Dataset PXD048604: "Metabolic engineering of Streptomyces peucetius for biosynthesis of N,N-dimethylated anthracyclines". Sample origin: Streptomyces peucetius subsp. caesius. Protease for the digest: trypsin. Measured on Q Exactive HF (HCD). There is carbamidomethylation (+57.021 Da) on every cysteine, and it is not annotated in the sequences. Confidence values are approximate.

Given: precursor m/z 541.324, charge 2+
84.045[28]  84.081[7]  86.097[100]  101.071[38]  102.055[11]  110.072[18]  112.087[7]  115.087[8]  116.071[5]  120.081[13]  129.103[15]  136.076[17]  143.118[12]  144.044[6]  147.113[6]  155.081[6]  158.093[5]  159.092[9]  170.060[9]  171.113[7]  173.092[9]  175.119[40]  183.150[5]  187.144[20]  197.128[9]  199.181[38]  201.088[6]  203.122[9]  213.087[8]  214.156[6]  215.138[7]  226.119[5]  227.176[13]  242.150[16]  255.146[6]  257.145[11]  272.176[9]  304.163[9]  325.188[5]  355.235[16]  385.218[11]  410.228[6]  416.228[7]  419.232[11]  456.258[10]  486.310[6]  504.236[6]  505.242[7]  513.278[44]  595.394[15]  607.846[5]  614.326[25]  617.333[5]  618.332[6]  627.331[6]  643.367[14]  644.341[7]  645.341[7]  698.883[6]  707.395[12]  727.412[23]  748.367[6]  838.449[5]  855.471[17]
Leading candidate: IIQLTPPGSR [very strong]
Modifications: none; Bond coverage: 6 of 9; Protein match: VOC family protein (OGH68_09830, A0ABY6I716); Protein positions: 42-51; Neutral mass: 1080.633 Da; Order not fixed by the main ion series: P7-S9
Annotated peaks:
- y1+, 175.119
- y4+, 416.228
- y5+, 513.278
- y5++, 257.145
- y6+, 614.326
- y7+, 727.412
- y8+, 855.471
- b2+, 227.176
- b3+, 355.235
- y1-NH3+, 158.093
- y8-NH3+, 838.449
- y8-H2O++, 419.232
- a2+, 199.181
- int(PG), 155.081
- int(LT-CO), 187.144
- int(LT-H2O), 197.128
- int(IQ-CO), 214.156
- int(LT), 215.138
- int(IQ), 242.150
- imm. Q-NH3, 84.045
- imm. L/I, 86.097
- imm. Q, 101.071
- imm. R-NH3, 112.087